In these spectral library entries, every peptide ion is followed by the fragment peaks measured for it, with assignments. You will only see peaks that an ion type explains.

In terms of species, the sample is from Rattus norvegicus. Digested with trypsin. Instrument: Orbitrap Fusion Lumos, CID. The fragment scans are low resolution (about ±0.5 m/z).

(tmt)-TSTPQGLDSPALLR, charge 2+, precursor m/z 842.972
331.2 | 4 "b_1"
390.2 | 3 "a_2"
400.3 | 3 "b_2-H2O"
418.3 | 4 "b_2"
491.3 | 8 "a_3"
519.4 | 19 "b_3"
569.4 | 3 "y_5"
656.4 | 99 "y_6"
744.4 | 6 "b_5"
771.4 | 7 "y_7"
801.6 | 6 "b_6"
802.6 | 2 "b_6 isotope"
834.0 | 35 "prec-H2O^2"
914.4 | 9 "b_7"
941.6 | 7 "y_9"
1011.6 | 3 "b_8-H2O"
1029.5 | 100 "b_8"
1030.5 | 7 "b_8 isotope"
1069.6 | 2 "y_10"
1098.6 | 2 "b_9-H2O"
1116.6 | 6 "b_9"
1166.7 | 51 "y_11"
1167.7 | 4 "y_11 isotope"
1284.8 | 5 "b_11"
1354.8 | 8 "y_13"
1397.7 | 3 "b_12"
1492.9 | 2 "b_13-H2O"
1510.9 | 4 "b_13"
Confidence: very high

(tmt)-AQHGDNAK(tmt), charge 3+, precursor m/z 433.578
283.7 | 22 "b_3^2"
301.2 | 6 "b_1"
312.3 | 17 "b_4^2"
367.3 | 2 "y_5^2"
369.7 | 42 "b_5^2"
376.3 | 26 "y_1"
377.3 | 2 "y_1 isotope"
401.3 | 7 "a_2"
426.7 | 14 "b_6^2"
427.8 | 100 "prec-H2O^3"
429.2 | 10 "b_2"
447.3 | 16 "y_2"
448.3 | 4 "y_2 isotope"
462.4 | 18 "b_7^2"
538.4 | 2 "a_3"
544.4 | 3 "y_3-NH3"
561.4 | 21 "y_3"
562.4 | 6 "y_3 isotope"
566.3 | 18 "b_3"
567.3 | 2 "b_3 isotope"
676.4 | 9 "y_4"
677.3 | 2 "y_4 isotope"
733.4 | 12 "y_5"
734.4 | 3 "y_5 isotope"
Confidence: very high

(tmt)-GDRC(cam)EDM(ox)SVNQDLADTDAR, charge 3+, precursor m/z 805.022
246.1 | 9 "y_2"
402.3 | 3 "b_2"
462.2 | 6 "y_4"
481.9 | 17 "b_6^2"
701.3 | 4 "b_4-NH3"
705.5 | 6 "b_10^2"
760.4 | 2 "b_11-H2O^2"
761.4 | 9 "y_7"
762.4 | 3 "y_7 isotope"
769.4 | 5 "b_11^2"
784.0 | 100 "y_14^2"
827.0 | 13 "b_12^2"
876.4 | 2 "y_8"
877.4 | 1 "y_8 isotope"
883.5 | 3 "b_13^2"
962.4 | 3 "b_6"
963.4 | 2 "b_6 isotope"
976.8 | 19 "b_15^2"
1004.5 | 2 "y_9"
1006.6 | 3 "y_17^2"
1084.8 | 46 "b_17^2"
1118.6 | 3 "y_10"
1119.6 | 2 "y_10 isotope"
1451.7 | 3 "y_13"
1452.7 | 2 "y_13 isotope"
Confidence: very high

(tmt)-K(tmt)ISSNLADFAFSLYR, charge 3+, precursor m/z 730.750
494.9 | 44 "b_5^2"
551.6 | 43 "b_6^2"
586.9 | 31 "b_7^2"
587.6 | 19 "b_1"
644.4 | 100 "b_8^2"
685.3 | 31 "y_5"
702.6 | 79 "y_12^2"
718.1 | 39 "b_9^2"
753.7 | 33 "b_10^2"
756.5 | 15 "y_6"
827.3 | 20 "b_11^2"
903.6 | 39 "y_7"
904.6 | 23 "y_7 isotope"
1008.8 | 22 "b_14^2"
1089.6 | 27 "y_9"
1090.5 | 14 "y_9 isotope"
Confidence: very high

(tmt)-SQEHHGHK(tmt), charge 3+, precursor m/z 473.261
285.7 | 19 "y_3^2"
317.1 | 3 "b_1"
354.3 | 62 "y_4^2"
376.3 | 34 "y_1"
422.8 | 40 "y_5^2"
424.7 | 31 "b_5^2"
445.2 | 7 "b_2"
453.3 | 45 "b_6^2"
467.3 | 100 "prec-H2O^3"
513.2 | 39 "y_2"
514.2 | 4 "y_2 isotope"
521.8 | 18 "b_7^2"
546.3 | 5 "a_3"
570.3 | 69 "y_3"
571.2 | 13 "y_3 isotope"
574.2 | 35 "b_3"
575.1 | 6 "b_3 isotope"
707.4 | 4 "y_4"
711.3 | 66 "b_4"
712.4 | 12 "b_4 isotope"
848.3 | 7 "b_5"
905.3 | 3 "b_6"
Confidence: very high